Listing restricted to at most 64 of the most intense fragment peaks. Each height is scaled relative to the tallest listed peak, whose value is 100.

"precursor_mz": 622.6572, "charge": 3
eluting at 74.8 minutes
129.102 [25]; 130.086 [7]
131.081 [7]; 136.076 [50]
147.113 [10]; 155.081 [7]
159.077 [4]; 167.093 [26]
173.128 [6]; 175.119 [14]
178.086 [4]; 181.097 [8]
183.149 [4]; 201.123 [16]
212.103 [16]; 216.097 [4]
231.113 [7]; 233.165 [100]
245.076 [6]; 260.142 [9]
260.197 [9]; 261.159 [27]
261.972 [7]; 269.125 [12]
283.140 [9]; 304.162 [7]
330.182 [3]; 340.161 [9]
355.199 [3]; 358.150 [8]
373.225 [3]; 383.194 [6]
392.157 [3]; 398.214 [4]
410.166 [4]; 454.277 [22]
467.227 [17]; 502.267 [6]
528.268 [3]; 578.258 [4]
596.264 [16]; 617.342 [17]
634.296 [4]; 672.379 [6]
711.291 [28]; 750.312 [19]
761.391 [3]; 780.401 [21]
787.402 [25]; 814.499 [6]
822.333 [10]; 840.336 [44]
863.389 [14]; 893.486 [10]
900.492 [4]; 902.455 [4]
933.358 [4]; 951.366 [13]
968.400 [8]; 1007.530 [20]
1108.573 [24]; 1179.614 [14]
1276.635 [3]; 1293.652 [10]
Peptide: FLSAGPNATNLYYH[Carbamidomethyl]LK
Confidence in the match: high
PTMs: carbamidomethylation on H14; Intensity explained: 58%; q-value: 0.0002; Observed mass: 1864.950 Da; Order not shown by the fragments: F1-L2, S3-P6
Peak identities: 129.10 y1-H2O | 130.09 y1-NH3 | 131.08 int(SA-CO) | 136.08 Y immonium | 147.11 y1 | 155.08 int(GP) | 159.08 int(SA) | 173.13 int(LS-CO) | 201.12 int(LS) | 212.10 int(PN) | 216.10 int(TN) | 233.17 a2 | 260.20 y2 | 261.16 b2 | 269.13 int(GPN) | 283.14 int(PNA) | 330.18 b3-H2O | 340.16 int(AGPN) | 358.15 int(YH[Carbamidomethyl]) | 454.28 y3 | 617.34 y4 | 634.30 int(LYYH[Carbamidomethyl]) | 780.40 y5 | 893.49 y6 | 1007.53 y7 | 1108.57 y8 | 1179.61 y9 | 1276.64 y10-NH3 | 1293.65 y10

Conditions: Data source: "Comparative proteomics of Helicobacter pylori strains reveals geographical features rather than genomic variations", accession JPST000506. Sample details: organism: Helicobacter pylori. The digestion used trypsin.